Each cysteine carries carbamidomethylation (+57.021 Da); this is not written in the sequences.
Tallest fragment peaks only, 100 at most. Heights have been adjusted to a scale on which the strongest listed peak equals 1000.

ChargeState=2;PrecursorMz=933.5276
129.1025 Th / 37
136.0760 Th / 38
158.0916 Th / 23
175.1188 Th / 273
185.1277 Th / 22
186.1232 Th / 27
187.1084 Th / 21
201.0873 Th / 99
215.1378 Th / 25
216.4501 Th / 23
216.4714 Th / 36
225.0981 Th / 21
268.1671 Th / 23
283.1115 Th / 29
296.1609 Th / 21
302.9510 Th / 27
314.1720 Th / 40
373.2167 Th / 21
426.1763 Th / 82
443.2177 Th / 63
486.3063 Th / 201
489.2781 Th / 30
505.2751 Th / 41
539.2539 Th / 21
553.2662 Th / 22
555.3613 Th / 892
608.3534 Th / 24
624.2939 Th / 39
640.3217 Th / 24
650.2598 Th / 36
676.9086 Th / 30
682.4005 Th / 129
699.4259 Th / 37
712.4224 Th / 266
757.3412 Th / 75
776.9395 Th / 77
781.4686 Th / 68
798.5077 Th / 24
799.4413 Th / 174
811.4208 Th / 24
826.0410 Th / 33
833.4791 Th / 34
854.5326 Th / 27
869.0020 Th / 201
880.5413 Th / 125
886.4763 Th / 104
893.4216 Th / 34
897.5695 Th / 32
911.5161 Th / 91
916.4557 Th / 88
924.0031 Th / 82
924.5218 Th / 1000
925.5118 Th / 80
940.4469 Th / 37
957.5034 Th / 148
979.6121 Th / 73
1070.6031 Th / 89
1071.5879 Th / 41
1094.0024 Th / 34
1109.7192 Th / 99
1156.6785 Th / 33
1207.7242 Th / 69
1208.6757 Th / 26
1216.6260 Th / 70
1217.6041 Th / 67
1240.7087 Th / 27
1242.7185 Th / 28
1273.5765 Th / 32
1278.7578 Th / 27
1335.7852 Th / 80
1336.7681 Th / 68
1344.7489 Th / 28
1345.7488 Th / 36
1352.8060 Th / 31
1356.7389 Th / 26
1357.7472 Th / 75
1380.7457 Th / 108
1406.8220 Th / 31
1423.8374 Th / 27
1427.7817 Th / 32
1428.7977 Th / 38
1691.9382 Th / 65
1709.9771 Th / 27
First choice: EALEAGADLVVVGRPITR
Posterior probability: 0.99
Mods: none | Molecular formula: C81H140N24O26 | Calculated monoisotopic mass: 1865.0371 Da | Protein match: Orotidine 5'-phosphate decarboxylase (pyrF, Q0RF82) | Residues the ladder does not order: G6-D8, L9-V10, G13-R14, P15-T17
Marked peaks: 158.09 is y1-17, 175.12 is y1, 185.13 is int. AL, 201.09 is b2, 215.14 is int. IT, 296.16 is b3-18, 314.17 is b3, 443.22 is b4, 486.31 is y4, 553.27 is b6-18, 555.36 is y10^2, 624.29 is b7-18, 676.91 is y13^2, 682.40 is y6-17, 699.43 is y6, 712.42 is y14^2, 757.34 is b8, 776.94 is y15^2, 781.47 is y7-17, 798.51 is y7, 833.48 is y16^2, 869.00 is y17^2, 880.54 is y8-17, 897.57 is y8, 924.52 is precursor-18^2, 979.61 is y9-17, 1109.72 is y10, 1207.72 is y11-17, 1278.76 is y12-17, 1335.79 is y13-17, 1352.81 is y13, 1380.75 is b14, 1406.82 is y14-17, 1423.84 is y14, 1691.94 is b17

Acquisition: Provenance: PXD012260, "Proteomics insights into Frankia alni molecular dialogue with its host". Derived from Frankia alni ACN14a. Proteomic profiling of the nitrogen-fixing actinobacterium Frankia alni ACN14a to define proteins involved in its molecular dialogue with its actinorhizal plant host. Digestion of the proteins employed trypsin. MS instrument: Q Exactive.